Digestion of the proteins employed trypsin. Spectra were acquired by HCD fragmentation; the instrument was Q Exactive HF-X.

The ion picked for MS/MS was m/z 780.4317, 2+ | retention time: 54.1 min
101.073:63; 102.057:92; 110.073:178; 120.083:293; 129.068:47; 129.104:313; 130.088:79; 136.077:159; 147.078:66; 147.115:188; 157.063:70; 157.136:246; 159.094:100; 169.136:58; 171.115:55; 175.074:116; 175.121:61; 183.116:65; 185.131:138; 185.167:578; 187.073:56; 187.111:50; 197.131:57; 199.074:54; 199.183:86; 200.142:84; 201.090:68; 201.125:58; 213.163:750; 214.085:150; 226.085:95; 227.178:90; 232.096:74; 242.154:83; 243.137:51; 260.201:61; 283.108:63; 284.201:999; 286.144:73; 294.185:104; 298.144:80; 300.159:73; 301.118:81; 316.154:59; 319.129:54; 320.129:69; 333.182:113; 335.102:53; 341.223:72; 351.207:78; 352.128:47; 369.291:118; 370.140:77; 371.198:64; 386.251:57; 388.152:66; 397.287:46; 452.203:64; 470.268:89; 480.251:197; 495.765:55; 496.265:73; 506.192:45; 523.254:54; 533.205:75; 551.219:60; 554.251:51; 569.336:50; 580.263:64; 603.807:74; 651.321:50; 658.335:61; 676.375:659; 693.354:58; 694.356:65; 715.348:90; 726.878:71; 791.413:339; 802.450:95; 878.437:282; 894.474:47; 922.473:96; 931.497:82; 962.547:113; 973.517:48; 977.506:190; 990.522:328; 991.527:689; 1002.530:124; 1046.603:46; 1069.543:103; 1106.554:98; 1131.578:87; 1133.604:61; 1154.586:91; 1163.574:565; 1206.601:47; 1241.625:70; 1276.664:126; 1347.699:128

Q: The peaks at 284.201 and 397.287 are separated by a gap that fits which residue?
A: Measured gap 113.086 versus residue mass 113.084: a match to leucine or isoleucine (L/I).

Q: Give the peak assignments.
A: 147.115: y1; 333.182: y3; 480.251: y4; 676.375: y6; 878.437: y8; 977.506: y9; 1106.554: y10; 1163.574: y11; 1276.664: y12; 1347.699: y13; 213.163: b2; 284.201: b3; 397.287: b4; 129.104: y1-H2O; 130.088: y1-NH3; 316.154: y3-NH3; 185.167: a2; 369.291: a4; 157.136: int(IA-CO); 169.136: int(PV-CO); 171.115: int(IG); 185.131: int(IA); 187.073: int(GE); 187.111: int(VS); 197.131: int(PV); 242.154: int(AIG); 286.144: int(GEV); 300.159: int(IGE); 371.198: int(AIGE); 102.057: E immonium; 120.083: F immonium

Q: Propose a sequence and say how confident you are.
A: VIAIGEVSDPVFGEK - high